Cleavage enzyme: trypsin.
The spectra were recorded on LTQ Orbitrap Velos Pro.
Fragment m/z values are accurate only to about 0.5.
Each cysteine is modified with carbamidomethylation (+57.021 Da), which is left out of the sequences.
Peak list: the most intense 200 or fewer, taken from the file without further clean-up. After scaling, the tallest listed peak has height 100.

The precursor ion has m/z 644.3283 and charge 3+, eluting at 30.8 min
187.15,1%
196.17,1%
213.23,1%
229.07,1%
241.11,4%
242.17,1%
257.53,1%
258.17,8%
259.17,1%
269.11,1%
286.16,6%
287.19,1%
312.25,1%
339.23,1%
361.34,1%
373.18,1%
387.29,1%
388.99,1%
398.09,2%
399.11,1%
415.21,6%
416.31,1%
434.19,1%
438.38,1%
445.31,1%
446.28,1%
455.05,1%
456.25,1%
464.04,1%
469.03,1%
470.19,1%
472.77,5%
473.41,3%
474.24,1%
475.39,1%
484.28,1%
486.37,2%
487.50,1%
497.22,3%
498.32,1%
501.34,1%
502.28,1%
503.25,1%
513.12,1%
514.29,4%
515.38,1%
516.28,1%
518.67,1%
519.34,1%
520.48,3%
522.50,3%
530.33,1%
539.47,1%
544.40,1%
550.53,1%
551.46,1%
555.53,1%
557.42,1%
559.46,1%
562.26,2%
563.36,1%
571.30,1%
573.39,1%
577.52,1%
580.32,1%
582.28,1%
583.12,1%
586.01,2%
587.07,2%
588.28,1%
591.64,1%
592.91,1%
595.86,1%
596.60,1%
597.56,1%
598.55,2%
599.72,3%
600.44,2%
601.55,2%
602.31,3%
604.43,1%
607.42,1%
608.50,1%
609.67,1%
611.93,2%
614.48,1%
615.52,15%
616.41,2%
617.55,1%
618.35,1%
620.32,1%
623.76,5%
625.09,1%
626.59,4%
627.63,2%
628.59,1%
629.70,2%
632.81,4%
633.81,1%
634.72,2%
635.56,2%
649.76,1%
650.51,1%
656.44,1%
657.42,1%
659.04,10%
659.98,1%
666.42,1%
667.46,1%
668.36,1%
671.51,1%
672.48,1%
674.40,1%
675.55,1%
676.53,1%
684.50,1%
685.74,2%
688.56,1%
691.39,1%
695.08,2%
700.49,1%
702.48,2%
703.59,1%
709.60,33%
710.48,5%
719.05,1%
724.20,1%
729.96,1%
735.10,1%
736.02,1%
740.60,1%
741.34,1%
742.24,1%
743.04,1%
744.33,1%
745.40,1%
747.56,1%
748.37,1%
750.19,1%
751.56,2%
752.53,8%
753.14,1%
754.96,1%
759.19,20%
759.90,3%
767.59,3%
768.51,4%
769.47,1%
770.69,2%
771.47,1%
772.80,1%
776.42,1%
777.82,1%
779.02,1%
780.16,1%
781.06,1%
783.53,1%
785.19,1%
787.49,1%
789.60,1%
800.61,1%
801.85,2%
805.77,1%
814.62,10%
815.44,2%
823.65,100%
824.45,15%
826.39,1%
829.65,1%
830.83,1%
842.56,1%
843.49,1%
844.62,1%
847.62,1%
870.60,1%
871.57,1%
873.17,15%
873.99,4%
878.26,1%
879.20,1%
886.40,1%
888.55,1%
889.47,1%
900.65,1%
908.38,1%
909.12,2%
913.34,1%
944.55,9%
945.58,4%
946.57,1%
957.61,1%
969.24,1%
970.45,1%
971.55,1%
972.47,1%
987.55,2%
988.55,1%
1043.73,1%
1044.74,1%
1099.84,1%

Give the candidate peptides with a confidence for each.
WVEVTSGEVPATLSYHR
Est. probability: 99%

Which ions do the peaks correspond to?
* 562.26 = y4+
* 944.55 = y8+
* 472.77 = y8++
* 522.50 = y9++ +V
* 587.07 = y10++ +E
* 615.52 = y11++ +G
* 659.04 = y12++ +S
* 709.60 = y13++ +T
* 759.19 = y14++ +V
* 823.65 = y15++ +E
* 873.17 = y16++ +V
* 286.16 = b2+ +WV
* 415.21 = b3+ +E
* 514.29 = b4+ +V
* 702.48 = b6+ +TS
* 814.62 = y15-H2O++
* 258.17 = a2+
* 416.31 = b3+ iso1
* 515.38 = b4+ iso1
* 703.59 = b6+ iso1
* 945.58 = y8+ iso1